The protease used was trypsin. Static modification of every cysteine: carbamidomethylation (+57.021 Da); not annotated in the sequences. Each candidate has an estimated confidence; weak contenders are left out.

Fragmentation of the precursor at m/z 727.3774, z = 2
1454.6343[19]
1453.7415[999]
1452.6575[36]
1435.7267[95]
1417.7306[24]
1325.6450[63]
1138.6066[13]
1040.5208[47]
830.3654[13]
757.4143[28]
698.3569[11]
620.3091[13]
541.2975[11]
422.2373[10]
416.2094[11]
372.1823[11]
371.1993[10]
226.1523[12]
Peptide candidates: {"KPSTPITCFFGAK": "high, 90%"}
Formula: C67H104N16O18S; Calculated mass: 1452.7435 Da; Precursor error: -2.3 ppm; Share of listed intensity explained: 79%; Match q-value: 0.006
Interpreted peaks: 422.2373 is y4; 1040.5208 is y9; 1325.6450 is y12; 226.1523 is b2; 1453.7415 is parent